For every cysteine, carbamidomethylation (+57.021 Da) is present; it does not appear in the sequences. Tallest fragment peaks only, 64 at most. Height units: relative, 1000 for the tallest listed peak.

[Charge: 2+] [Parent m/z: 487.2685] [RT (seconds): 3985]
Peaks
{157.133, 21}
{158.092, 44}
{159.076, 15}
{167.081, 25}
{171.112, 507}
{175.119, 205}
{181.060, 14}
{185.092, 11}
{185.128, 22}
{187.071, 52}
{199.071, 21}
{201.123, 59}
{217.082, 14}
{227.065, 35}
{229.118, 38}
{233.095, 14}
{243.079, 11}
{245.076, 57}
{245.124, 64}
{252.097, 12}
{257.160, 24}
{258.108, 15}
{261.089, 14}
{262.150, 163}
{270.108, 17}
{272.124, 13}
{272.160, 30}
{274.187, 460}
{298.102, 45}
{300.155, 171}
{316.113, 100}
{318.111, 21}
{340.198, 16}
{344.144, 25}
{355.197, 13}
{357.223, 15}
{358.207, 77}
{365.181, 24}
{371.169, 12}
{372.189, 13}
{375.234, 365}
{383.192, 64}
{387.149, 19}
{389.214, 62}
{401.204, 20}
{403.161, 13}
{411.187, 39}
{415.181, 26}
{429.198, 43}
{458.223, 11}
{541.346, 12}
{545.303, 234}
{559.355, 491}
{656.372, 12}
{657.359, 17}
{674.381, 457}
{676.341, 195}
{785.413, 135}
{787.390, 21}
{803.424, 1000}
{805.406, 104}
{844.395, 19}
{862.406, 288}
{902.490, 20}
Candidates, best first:
* AVEDAILSR [99%]
Modified residues: none; Calculated monoisotopic mass: 972.5240 Da; Mass error: -1.6 ppm; Share of listed intensity explained: 70%; Source protein: Uncharacterized protein (SPO3431, Q5LMY1); Neutral mass: 972.522 Da
Identified fragments:
- 803.424: y7
- 171.112: b2
- 559.355: y5
- 674.381: y6
- 375.234: y3
- 175.119: y1
- 300.155: b3
- 262.150: y2
- 785.413: y7-H2O
- 316.113: internal-EDA
- 358.207: y3-NH3
- 245.124: y2-NH3
- 201.123: internal-LS
- 245.076: internal-ED
- 187.071: internal-DA
- 298.102: internal-EDA-H2O
- 158.092: y1-NH3
- 429.198: internal-EDAI
- 229.118: internal-VE
- 227.065: internal-ED-H2O
- 272.160: a3
- 415.181: b4
- 344.144: internal-VED
- 185.128: internal-AI
- 157.133: internal-AI-CO
- 902.490: y8
- 657.359: y6-NH3
- 357.223: y3-H2O
- 159.076: internal-DA-CO
- 217.082: internal-ED-CO
- 656.372: y6-H2O
- 541.346: y5-H2O
Another precursor seems to contribute: LGEMGVDVR/2 at m/z 488.25, with y2 274.187, y3 389.214, y5 545.303, y6 676.341, y8 862.406

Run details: Organisms in this study: Alteromonas macleodii and Ruegeria pomeroyi DSS-3. Sample details: strain: DSS-3; material: cells; medium: acetate. Enzyme used for proteolysis: trypsin. Data were collected on Orbitrap Fusion.